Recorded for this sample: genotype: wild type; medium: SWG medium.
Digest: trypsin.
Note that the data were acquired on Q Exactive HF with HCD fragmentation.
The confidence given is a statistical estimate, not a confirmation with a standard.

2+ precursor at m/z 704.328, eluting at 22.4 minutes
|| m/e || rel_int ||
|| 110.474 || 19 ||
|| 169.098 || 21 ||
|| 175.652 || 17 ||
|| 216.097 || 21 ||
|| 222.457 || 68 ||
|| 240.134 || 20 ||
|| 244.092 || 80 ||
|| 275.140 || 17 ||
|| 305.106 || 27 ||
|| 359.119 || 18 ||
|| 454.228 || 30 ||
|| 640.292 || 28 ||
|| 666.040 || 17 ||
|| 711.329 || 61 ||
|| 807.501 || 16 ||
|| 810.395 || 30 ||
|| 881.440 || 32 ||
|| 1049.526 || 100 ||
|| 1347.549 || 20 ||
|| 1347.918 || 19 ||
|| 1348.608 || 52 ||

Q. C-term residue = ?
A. The residue is lysine (K).

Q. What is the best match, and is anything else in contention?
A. NEDPAAVAGEYGSK, probability 0.99

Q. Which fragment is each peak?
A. y4 at 454.228 | y6 at 640.292 | y7 at 711.329 | y8 at 810.395 | y9 at 881.440 | y11 at 1049.526 | b2 at 244.092 | b3 at 359.119 | a2 at 216.097 | internal-PA at 169.098 | internal-PAA at 240.134

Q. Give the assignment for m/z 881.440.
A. m/z 881.440, ion y9, the last 9 residues (AVAGEYGSK), charge 1+.

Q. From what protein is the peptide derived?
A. Eukaryotic translation initiation factor 3 subunit L (SMACR_00095, A0A8S8ZTP2), residues 174 to 187.